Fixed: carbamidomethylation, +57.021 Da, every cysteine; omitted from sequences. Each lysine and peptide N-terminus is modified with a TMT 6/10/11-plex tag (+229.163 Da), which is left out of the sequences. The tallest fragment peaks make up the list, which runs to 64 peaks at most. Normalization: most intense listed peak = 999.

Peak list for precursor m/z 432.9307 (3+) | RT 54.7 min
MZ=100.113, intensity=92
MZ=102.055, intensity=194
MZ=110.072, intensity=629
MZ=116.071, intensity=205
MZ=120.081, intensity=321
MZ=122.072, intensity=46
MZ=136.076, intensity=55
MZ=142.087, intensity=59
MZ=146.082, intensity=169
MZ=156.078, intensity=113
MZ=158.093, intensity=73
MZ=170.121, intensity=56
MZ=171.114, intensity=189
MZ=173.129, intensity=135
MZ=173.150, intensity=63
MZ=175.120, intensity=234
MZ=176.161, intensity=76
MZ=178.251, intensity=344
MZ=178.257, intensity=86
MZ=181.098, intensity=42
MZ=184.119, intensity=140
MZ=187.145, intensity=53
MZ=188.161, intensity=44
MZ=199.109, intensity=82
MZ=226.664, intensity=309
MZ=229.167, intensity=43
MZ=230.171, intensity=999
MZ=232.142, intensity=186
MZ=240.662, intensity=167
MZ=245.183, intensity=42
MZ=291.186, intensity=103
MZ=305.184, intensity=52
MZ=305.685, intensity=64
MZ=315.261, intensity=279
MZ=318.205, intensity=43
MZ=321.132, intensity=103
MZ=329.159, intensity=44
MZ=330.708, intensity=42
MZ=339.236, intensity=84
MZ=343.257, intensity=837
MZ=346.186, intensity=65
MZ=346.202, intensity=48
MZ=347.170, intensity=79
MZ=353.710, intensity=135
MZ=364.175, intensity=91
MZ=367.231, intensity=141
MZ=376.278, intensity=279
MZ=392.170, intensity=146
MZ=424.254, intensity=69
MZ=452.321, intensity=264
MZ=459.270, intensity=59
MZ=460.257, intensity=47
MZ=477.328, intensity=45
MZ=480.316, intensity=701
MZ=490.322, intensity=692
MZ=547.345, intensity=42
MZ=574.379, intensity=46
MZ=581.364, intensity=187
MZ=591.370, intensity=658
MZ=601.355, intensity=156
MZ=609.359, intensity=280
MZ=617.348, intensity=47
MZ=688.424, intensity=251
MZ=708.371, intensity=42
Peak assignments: y1 +K 376.278 | y3 +GG 490.322 | y4 +T 591.370 | y5 +P 688.424 | b1 +L 343.257 | b2 +H 480.316 | b2^2 240.662 | b3 +E 609.359 | b3^2 305.184 | b4^2 +P 353.710 | a1 315.261 | a2 452.321 | a3 581.364 | internal PT-CO 171.114 | internal PT-H2O 181.098 | internal PT 199.109 | imm. E 102.055 | imm. H 110.072 | tag ion 230.171
Peptide: LHEPTGGK
ID confidence: 0.98
Modified residues: only the fixed ones; Monoisotopic mass: 1295.7603 Da; Precursor error: +7.7 ppm; Bond coverage: 6 of 7; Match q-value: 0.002; Protein match: Oligopeptide/dipeptide ABC transporter, ATPase subunit (Dhaf_3017, B8FZX9); Position in protein: 66-73; Precursor neutral mass: 1295.770 Da; Residues the ladder does not order: none

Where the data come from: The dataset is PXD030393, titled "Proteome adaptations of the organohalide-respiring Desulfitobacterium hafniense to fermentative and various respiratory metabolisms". The origin of the sample is Desulfitobacterium hafniense DCB-2. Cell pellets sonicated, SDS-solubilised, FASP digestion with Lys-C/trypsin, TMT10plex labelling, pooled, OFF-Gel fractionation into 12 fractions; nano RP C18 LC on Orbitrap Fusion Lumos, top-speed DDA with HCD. The sample: strain: DCB-2; material: cells; extract: OFF-Gel peptide fraction; fraction: 10. The peptides come from proteins digested with trypsin. The instrument in this experiment was Orbitrap Fusion Lumos; ions were fragmented by HCD.